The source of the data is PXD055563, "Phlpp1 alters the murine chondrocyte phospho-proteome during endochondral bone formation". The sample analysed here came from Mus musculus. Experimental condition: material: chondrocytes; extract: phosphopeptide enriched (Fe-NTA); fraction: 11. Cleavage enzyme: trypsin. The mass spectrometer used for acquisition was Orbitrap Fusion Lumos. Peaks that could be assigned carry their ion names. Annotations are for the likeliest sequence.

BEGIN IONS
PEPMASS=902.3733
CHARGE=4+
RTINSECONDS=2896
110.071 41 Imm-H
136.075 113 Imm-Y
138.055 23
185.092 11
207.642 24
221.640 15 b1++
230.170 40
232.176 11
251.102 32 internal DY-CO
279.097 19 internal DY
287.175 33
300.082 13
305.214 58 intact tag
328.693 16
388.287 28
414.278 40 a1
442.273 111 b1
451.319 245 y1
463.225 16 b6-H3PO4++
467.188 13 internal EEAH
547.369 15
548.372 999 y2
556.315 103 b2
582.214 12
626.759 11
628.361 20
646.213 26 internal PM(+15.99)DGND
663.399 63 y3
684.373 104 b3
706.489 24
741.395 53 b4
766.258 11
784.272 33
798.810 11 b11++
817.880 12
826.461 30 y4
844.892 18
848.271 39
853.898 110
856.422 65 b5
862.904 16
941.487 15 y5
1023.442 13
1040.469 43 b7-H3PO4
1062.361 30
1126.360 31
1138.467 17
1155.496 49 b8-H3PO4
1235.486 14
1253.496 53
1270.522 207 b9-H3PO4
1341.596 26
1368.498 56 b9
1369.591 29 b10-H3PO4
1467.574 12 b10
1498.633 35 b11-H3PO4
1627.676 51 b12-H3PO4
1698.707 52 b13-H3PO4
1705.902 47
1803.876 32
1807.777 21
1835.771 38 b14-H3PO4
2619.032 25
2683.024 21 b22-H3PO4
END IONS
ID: (+304.21)-HNQGDS(+79.97)DDDVEEAHPM(+15.99)DGNDSDYDPK(+304.21)
Match confidence: 0.99
Molecular formula: C131[13C]14H215N36[15N]4O63PS | Calculated monoisotopic mass: 3605.4659 Da | Error: -0.5 ppm | Intensity explained: 77% | Bond coverage: 13 of 25 | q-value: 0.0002 | Protein match: REST corepressor 3 (Rcor3, Q6PGA0) | Location: 207-232 | Order not fixed by the main ion series: S6-D9, E12-S21